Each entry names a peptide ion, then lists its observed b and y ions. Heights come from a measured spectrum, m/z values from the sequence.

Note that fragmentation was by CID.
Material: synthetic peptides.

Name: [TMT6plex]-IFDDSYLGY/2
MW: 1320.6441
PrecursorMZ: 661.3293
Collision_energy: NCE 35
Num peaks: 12
239.103 285 y2
343.254 167 b1
352.187 238 y3
490.323 119 b2
515.250 71 y4
602.282 24 y5
605.350 71 b3
720.377 24 b4
807.409 95 b5
970.472 999 b6
1083.556 857 b7
1140.578 309 b8

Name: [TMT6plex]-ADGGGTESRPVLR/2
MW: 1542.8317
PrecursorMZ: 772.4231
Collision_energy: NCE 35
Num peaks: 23
288.203 10 y2
301.207 30 b1
364.232 30 y6 2+
416.234 410 b2
473.256 10 b3
484.324 190 y4
530.277 70 b4
564.810 999 y11 2+
587.299 20 b5
622.323 50 y12 2+
628.825 30 b11 2+
640.425 10 y5
685.367 190 b12 2+
688.346 20 b6
727.457 300 y6
817.389 280 b7
904.421 20 b8
1014.569 10 y9
1060.522 110 b9
1071.591 10 y10
1128.612 280 y11
1243.639 10 y12
1369.727 80 b12

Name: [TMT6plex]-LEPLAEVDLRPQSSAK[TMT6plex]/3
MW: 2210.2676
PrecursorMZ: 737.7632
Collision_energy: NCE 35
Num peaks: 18
343.254 20 b1
376.276 10 y1
423.748 20 y6 2+
472.297 80 b2
501.798 10 y7 2+
558.340 999 y8 2+
621.377 20 y4
665.388 50 y10 2+
682.434 10 b4
683.401 40 b10 2+
753.471 20 b5
765.428 10 y12 2+
846.488 90 y6
870.496 190 y14 2+
882.513 40 b6
935.018 50 y15 2+
981.582 10 b7
1096.609 310 b8

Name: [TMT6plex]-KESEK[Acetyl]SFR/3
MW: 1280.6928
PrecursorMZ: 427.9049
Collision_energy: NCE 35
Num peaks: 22
175.119 370 y1
179.636 10 b1 2+
205.113 20 y3 2+
244.158 120 b2 2+
287.674 80 b3 2+
290.166 310 y4 2+
322.187 260 y2
352.195 250 b4 2+
354.687 250 y5 2+
358.265 120 b1
398.203 939 y6 2+
409.219 999 y3
437.248 240 b5 2+
462.725 90 y7 2+
480.764 210 b6 2+
487.308 789 b2
554.298 340 b7 2+
574.340 150 b3
579.325 629 y4
703.382 100 b4
708.367 170 y5
795.400 80 y6

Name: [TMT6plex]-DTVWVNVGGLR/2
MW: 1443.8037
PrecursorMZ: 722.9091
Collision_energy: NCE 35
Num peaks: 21
288.203 60 y2
308.182 20 y6 2+
345.197 579 b1
357.716 40 y7 2+
402.246 260 y4
446.245 360 b2
450.756 30 y8 2+
500.290 30 y9 2+
501.314 230 y5
545.313 659 b3
550.814 180 y10 2+
615.357 340 y6
731.393 410 b4
830.461 480 b5
900.505 999 y8
944.504 390 b6
999.573 460 y9
1043.572 370 b7
1100.594 979 b8
1157.615 270 b9
1270.699 370 b10

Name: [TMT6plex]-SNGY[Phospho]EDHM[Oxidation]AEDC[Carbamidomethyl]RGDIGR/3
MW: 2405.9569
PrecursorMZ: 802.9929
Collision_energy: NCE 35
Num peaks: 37
230.629 20 y4 2+
317.202 20 b1
345.224 480 y3
417.206 450 y7 2+
431.245 30 b2
474.719 50 y8 2+
488.267 10 b3
517.273 40 y5
539.241 20 y9 2+
556.716 10 b7 2+
574.759 60 y10 2+
630.234 40 b8 2+
648.277 40 y11 2+
665.752 10 b9 2+
673.374 50 y6
716.806 999 y12 2+
730.274 70 b10 2+
731.296 80 b4
774.320 140 y13 2+
787.787 100 b11 2+
833.405 70 y7
860.339 50 b5
867.802 20 b12 2+
945.853 20 b13 2+
948.432 30 y8
960.356 40 y15 2+
974.364 70 b14 2+
975.366 689 b6
1031.877 629 b15 2+
1045.888 40 y17 2+
1077.474 50 y9
1088.419 70 b16 2+
1112.425 30 b7
1116.930 40 b17 2+
1259.460 20 b8
1459.540 20 b10
1574.567 70 b11

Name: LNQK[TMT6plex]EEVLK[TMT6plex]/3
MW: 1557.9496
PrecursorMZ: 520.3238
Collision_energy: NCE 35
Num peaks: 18
228.134 40 b2
294.718 10 y3 2+
356.193 40 b3
357.229 110 b4 2+
376.276 500 y1
421.750 170 b5 2+
423.760 10 y5 2+
486.272 430 b6 2+
489.360 999 y2
535.806 500 b7 2+
588.428 420 y3
592.348 290 b8 2+
602.389 90 y6 2+
666.419 140 y7 2+
713.451 20 b4
717.471 130 y4
842.493 10 b5
846.513 70 y5

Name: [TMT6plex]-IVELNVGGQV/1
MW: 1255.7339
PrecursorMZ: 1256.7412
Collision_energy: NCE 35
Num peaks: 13
442.323 130 b2
459.256 10 y5
571.365 400 b3
573.299 10 y6
684.449 370 b4
686.383 20 y7
798.492 949 b5
815.426 10 y8
897.561 999 b6
914.494 30 y9
954.582 370 b7
1011.604 310 b8
1139.662 869 b9

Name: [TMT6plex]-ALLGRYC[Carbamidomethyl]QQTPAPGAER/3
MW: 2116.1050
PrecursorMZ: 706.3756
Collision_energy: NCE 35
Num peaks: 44
265.140 20 y5 2+
301.207 170 b1
304.162 10 y2
349.185 10 y7 2+
370.753 110 b5 2+
375.199 20 y3
399.709 30 y8 2+
414.291 170 b2
432.220 50 y4
452.284 30 b6 2+
463.738 30 y9 2+
527.375 160 b3
529.273 310 y5
532.300 110 b7 2+
584.397 90 b4
596.329 150 b8 2+
600.310 70 y6
607.783 120 y11 2+
660.358 519 b9 2+
689.314 559 y12 2+
710.882 140 b10 2+
740.498 20 b5
759.408 130 b11 2+
767.365 50 y13 2+
794.927 999 b12 2+
795.876 490 y14 2+
798.410 220 y8
843.453 60 b13 2+
852.418 310 y15 2+
871.964 140 b14 2+
903.561 50 b6
907.483 290 b15 2+
908.960 360 y16 2+
926.469 100 y9
972.004 959 b16 2+
1054.528 40 y10
1063.592 10 b7
1191.651 10 b8
1214.558 30 y11
1319.709 30 b9
1377.622 40 y12
1420.757 60 b10
1588.847 20 b12
1590.744 10 y14

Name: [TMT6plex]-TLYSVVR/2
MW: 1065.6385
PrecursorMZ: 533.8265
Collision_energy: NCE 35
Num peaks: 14
175.119 420 y1
230.648 210 y4 2+
274.187 30 y2
312.179 10 y5 2+
331.218 190 b1
373.256 30 y3
444.302 190 b2
460.288 100 y4
607.365 230 b3
623.351 260 y5
694.397 559 b4
736.435 380 y6
793.466 999 b5
892.534 689 b6

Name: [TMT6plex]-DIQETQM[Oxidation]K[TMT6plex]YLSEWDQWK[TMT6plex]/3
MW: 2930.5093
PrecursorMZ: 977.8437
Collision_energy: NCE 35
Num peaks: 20
345.197 143 b1
376.276 285 y1
562.355 143 y2
586.340 143 b3
690.414 856 y3
715.382 285 b4
805.441 285 y4
806.426 428 b9 2+
816.430 143 b5
862.968 285 b10 2+
906.484 143 b11 2+
921.004 143 y10 2+
944.489 428 b6
991.520 285 y5
1120.562 143 y6
1121.559 999 b14 2+
1185.588 143 b15 2+
1207.594 428 y7
1278.628 143 b16 2+
1320.679 143 y8

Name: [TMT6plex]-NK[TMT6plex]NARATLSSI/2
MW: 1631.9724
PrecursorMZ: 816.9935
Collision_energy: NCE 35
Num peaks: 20
344.213 40 b1
521.830 270 b5 2+
557.348 50 b6 2+
591.335 20 y6
607.872 310 b7 2+
645.391 90 y10 2+
664.414 230 b8 2+
701.471 110 b2
707.930 529 b9 2+
747.436 70 y7
751.446 999 b10 2+
818.473 20 y8
886.551 70 b4
932.516 110 y9
1042.652 30 b5
1113.689 10 b6
1214.737 20 b7
1289.774 70 y10
1327.821 20 b8
1414.853 20 b9

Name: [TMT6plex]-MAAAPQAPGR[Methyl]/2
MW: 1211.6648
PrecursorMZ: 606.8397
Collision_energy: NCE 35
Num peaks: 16
189.135 30 y1
343.209 120 y3
361.211 340 b1
414.246 60 y4
432.248 350 b2
503.285 529 b3
542.305 20 y5
574.322 999 b4
639.357 819 y6
671.375 10 b5
710.394 280 y7
781.432 390 y8
799.433 190 b6
852.469 629 y9
870.471 509 b7
1024.545 100 b9